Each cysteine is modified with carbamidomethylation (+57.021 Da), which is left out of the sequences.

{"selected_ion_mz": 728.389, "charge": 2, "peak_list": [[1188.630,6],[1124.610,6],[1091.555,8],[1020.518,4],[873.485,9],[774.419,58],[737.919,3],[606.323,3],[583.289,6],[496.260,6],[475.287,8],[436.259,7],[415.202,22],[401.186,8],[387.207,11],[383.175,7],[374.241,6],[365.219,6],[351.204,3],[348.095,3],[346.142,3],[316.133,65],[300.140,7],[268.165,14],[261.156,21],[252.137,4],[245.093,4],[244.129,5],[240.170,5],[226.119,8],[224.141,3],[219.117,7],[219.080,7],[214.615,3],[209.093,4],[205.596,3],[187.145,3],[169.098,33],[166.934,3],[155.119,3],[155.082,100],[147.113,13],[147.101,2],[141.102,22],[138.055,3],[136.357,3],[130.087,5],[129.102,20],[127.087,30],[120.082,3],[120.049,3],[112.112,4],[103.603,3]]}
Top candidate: (+26)-AGLPAM(ox)VPAMTINK
Confidence in the match: high
Modified residues: an acetaldehyde adduct on the N-terminus and oxidation on M6
Calculated monoisotopic mass: 1454.7625 Da
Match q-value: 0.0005
Protein match: Acetyl-CoA acetyltransferase (phaA, P14611)
Taxon: Cupriavidus necator
Neutral mass: 1454.763 Da
Residues the ladder does not order: A1-G2, P8-A9
Ion assignments: 127.087 (a2), 129.102 (y1-H2O), 130.087 (y1-NH3), 141.102 (internal PA-CO), 147.113 (y1), 155.082 (b2), 169.098 (internal PA), 219.080 (internal AM(ox)), 240.170 (a3), 244.129 (y2-NH3), 261.156 (y2), 268.165 (b3), 300.140 (internal PAM), 316.133 (internal PAM(ox)), 365.219 (b4), 374.241 (y3), 401.186 (internal PAMT), 415.202 (internal PAM(ox)V), 436.259 (b5), 475.287 (y4), 583.289 (b6), 606.323 (y5), 774.419 (y7), 873.485 (y8), 1020.518 (y9), 1091.555 (y10), 1124.610 (y11-CH4SO)

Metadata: The specimen is from Cupriavidus necator H16. The protease used was trypsin. The data come from Q Exactive HF. Where isotope peaks gave a fragment's charge, it was converted to its singly charged m/z.